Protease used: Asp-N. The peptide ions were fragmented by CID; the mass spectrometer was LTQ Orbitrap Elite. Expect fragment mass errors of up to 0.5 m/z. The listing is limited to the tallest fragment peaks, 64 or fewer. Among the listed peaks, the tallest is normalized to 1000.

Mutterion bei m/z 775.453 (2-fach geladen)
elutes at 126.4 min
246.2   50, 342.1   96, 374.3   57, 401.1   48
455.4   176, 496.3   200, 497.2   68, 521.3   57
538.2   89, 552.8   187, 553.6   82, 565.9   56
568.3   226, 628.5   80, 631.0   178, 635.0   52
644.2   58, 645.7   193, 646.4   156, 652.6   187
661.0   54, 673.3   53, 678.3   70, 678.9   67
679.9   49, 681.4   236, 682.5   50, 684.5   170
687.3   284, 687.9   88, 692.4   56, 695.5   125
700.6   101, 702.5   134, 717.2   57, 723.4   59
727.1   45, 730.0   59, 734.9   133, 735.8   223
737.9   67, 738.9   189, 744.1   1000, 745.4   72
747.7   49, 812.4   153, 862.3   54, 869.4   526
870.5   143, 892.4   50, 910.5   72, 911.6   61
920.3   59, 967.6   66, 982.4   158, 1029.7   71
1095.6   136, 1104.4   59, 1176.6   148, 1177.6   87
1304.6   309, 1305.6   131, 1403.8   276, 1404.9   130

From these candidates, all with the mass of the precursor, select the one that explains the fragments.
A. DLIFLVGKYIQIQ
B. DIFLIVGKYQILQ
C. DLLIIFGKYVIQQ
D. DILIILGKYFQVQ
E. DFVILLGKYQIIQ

D, which is DILIILGKYFQVQ. Ion types: b and y; matched: 5 for A, 5 for B, 8 for C, 20 for D and 6 for E.

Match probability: 0.99
Matched peaks: y2 +VQ at 246.2 | y3 +Q at 374.3 | y4 +F at 521.3 | y5 +Y at 684.5 | y6 +K at 812.4 | y7 +G at 869.4 | y8 +L at 982.4 | y9 +I at 1095.6 | b3 +DIL at 342.1 | b4 +I at 455.4 | b5 +I at 568.3 | b6 +L at 681.4 | b9 +GKY at 1029.7 | b10 +F at 1176.6 | b11 +Q at 1304.6 | b12 +V at 1403.8 | b12²⁺ at 702.5 | b6 M+1 at 682.5 | y7 M+1 at 870.5 | b10 M+1 at 1177.6 | b11 M+1 at 1305.6 | b12 M+1 at 1404.9